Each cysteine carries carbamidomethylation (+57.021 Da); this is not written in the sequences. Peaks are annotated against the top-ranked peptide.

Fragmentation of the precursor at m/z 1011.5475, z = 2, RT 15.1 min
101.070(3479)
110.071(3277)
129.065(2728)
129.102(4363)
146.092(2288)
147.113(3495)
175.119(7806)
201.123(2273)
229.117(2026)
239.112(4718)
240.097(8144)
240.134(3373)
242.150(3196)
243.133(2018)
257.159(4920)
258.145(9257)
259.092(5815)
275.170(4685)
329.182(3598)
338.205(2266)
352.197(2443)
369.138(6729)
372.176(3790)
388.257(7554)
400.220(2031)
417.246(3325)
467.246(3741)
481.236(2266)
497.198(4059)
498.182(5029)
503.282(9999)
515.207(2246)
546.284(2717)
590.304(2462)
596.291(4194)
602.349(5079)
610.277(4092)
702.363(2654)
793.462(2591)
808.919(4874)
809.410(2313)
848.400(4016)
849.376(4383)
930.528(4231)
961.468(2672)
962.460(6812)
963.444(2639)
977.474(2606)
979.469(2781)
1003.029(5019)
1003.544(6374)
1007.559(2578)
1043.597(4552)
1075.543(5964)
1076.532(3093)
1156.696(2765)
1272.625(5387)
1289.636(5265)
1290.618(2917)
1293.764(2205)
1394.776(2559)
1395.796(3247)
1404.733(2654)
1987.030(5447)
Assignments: 147.113 (y1 +K); 275.170 (y2 +Q); 388.257 (y3 +L); 503.282 (y4 +D); 602.349 (y5 +V); 930.528 (y8 +SQI); 1043.597 (y9 +L); 1156.696 (y10 +L); 1293.764 (y11 +H); 1394.776 (y12 +T); 515.207 (b4); 979.469 (b8); 590.304 (b10++ +LS); 129.102 (y1-H2O); 257.159 (y2-H2O); 258.145 (y2-NH3); 239.112 (b2-H2O); 240.097 (b2-NH3); 369.138 (b3-NH3); 497.198 (b4-H2O); 498.182 (b4-NH3); 610.277 (b5-H2O); 848.400 (b7-H2O); 849.376 (b7-NH3); 961.468 (b8-H2O); 962.460 (b8-NH3); 481.236 (b8-H2O++); 1075.543 (b9-NH3); 1289.636 (b11-H2O); 1290.618 (b11-NH3); 702.363 (b12-NH3++); 808.919 (b14-H2O++); 809.410 (b14-NH3++); 101.070 (a1); 1003.029 (prec-NH3++); 201.123 (int(LS)); 229.117 (int(DL)); 242.150 (int(QI)); 243.133 (int(EI)); 259.092 (int(EE)); 329.182 (int(LSQ)); 352.197 (int(ITH)); 372.176 (int(EEI)); 110.071 (imm(H))
Candidate: QQEEITHLLSQIVDLQK - 99%
Mods: none
Precursor error: +0.6 ppm
Bond coverage: 12 of 16

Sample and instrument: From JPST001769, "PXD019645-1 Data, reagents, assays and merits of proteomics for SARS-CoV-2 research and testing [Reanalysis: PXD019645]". The sample was digested using trypsin. Which instrument? Orbitrap Fusion Lumos.